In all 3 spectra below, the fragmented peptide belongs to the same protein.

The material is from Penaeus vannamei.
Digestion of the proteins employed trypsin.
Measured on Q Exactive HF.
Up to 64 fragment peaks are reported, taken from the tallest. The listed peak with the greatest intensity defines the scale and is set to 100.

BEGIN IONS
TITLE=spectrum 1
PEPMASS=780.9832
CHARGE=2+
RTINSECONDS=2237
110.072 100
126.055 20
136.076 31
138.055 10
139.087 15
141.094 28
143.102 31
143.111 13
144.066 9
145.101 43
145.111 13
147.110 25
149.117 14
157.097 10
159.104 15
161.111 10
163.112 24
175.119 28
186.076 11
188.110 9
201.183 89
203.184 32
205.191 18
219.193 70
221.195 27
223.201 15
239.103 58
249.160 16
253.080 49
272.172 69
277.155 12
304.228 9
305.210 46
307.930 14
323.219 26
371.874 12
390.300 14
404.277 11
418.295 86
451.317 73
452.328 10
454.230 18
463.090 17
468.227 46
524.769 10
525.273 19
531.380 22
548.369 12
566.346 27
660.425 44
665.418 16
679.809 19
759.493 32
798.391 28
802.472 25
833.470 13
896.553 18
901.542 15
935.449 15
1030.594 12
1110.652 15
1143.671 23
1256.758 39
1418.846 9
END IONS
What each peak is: H immonium = 110.072, b1 = 418.295, y1 = 451.317, b3 = 660.425, b4 = 759.493, y2 = 566.346, y4 = 802.472, y7 = 1143.671, b2 = 531.380, b5 = 896.553, y3 = 665.418, b7 = 1110.652, y5 = 901.542, a1 = 390.300, y6 = 1030.594
Best candidate: [iTRAQ8plex]-ILEVHVDK[iTRAQ8plex]
P(correct): 99%

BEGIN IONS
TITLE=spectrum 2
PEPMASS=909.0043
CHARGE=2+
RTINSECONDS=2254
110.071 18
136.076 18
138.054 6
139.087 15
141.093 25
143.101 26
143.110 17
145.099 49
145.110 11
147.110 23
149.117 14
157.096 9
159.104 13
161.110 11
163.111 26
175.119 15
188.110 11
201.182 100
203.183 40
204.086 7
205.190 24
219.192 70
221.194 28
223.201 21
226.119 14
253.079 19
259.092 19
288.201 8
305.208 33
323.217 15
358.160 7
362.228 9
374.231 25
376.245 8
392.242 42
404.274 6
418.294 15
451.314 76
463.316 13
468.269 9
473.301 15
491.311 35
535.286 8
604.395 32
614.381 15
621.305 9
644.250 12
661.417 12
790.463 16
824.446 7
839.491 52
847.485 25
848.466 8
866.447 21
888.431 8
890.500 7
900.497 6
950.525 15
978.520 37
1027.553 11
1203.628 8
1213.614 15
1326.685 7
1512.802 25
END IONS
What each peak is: y1 = 451.314, y4 = 839.491, b1 = 392.242, b7 = 978.520, b2 = 491.311, b3 = 604.395, b6 = 847.485, Y immonium = 136.076, b5 = 790.463, a7 = 950.525, y8 = 1213.614, b2-H2O = 473.301, y2 = 614.381, a2 = 463.316, b4 = 661.417, y6 = 1027.553, b9 = 1203.628, y9 = 1326.685, precursor-NH3²⁺ = 900.497
Best candidate: [iTRAQ8plex]-SVLGEGMPQYK[iTRAQ8plex]
P(correct): 99%

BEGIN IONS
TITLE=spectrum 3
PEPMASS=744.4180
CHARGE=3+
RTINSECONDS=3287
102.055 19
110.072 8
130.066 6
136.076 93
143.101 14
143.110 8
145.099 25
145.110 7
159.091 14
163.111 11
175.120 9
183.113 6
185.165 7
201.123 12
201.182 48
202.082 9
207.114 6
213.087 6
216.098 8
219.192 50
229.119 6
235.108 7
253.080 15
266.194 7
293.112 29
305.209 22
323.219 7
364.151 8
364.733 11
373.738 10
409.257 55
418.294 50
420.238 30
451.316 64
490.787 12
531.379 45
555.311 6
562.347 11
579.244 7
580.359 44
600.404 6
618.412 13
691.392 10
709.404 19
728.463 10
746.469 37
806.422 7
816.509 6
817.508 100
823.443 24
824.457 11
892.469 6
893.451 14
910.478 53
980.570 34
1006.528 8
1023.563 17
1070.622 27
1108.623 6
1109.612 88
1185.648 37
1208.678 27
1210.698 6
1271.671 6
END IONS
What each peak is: b5 = 817.508, Y immonium = 136.076, b7 = 1109.612, y1 = 451.316, y5 = 910.478, b1 = 418.294, b2 = 531.379, y2 = 580.359, b4 = 746.469, b6 = 980.570, YE internal = 293.112, b8 = 1208.678, y4 = 823.443, cleaved tag = 305.209, y3 = 709.404, E immonium = 102.055, y6 = 1023.563, y5-NH3 = 893.451, b3 = 618.412, IS internal = 201.123, y2-H2O = 562.347, b4-H2O = 728.463, y3-H2O = 691.392, SN internal = 202.082, AYE internal = 364.151, y6-NH3 = 1006.528, SQ internal = 216.098, y4-NH3 = 806.422, AY internal = 235.108, EV internal = 229.119, b3-H2O = 600.404, IS-H2O internal = 183.113, AY-CO internal = 207.114, y5-H2O = 892.469
Best candidate: [iTRAQ8plex]-LISQAYEVLSNEEK[iTRAQ8plex]
P(correct): 99%

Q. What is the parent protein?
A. Heat shock protein 40 (C7M84_005222, A0A3G2YPU5).

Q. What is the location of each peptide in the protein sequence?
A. LISQAYEVLSNEEK (47-60), ILEVHVDK (207-214), SVLGEGMPQYK (302-312).

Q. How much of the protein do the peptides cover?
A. 33 of 396 residues covered (8%).